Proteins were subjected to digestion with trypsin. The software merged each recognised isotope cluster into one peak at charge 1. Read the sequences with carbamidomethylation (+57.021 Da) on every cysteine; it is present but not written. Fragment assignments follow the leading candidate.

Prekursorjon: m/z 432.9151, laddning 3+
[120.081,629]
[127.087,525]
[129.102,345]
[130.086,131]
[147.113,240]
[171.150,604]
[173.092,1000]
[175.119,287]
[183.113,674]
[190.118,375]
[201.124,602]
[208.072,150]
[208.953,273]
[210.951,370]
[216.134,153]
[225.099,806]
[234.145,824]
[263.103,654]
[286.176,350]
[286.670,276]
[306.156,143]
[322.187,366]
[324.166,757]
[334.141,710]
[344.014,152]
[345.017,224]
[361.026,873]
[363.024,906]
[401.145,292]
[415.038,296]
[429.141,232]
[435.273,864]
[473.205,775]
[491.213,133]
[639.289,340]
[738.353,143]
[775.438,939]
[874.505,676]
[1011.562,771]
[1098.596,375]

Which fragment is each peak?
{"129.102": "y1-H2O", "130.086": "y1-NH3", "147.113": "y1", "171.150": "a2", "216.134": "y2-H2O", "234.145": "y2", "286.176": "b3", "286.670": "y5-NH3^2", "306.156": "int VSH-H2O", "324.166": "int VSH", "775.438": "y6", "874.505": "y7", "1011.562": "y8", "1098.596": "y9"}

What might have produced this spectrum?
VVSHVWEIISK
Conf.: 0.99
Runners-up: none close

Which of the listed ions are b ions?
b3.

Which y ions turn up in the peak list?
y1, y2, y6, y7, y8 and y9.

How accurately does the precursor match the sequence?
The expected m/z is 432.9152, making the error -0.2 ppm.